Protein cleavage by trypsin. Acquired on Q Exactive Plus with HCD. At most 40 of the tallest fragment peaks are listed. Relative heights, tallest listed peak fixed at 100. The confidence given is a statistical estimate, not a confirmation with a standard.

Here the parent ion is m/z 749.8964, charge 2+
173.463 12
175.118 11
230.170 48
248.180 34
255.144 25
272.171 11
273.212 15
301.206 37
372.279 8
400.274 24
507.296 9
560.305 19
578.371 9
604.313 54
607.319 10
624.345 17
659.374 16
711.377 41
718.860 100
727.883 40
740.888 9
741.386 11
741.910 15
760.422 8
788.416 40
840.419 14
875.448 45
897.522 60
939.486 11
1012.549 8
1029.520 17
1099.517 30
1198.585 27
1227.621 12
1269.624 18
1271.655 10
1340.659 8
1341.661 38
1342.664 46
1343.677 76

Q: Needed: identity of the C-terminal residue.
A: R, arginine.

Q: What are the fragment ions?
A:
ion	m/z
y1	175.118
y2	272.171
y6	624.345
y7	711.377
y8	840.419
y9	939.486
y10	1099.517
y11	1198.585
b1	301.206
b2	400.274
b3	560.305
b4	659.374
b5	788.416
b6	875.448
b8	1029.520
b10	1227.621
y2-17	255.144
y6-17	607.319
a1	273.212
a2	372.279
a5	760.422
prec-18^2	740.888
prec-17^2	741.386
cleaved tag	230.170

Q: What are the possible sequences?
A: (tmt)-AVC(cam)VESPGPTPR - 99%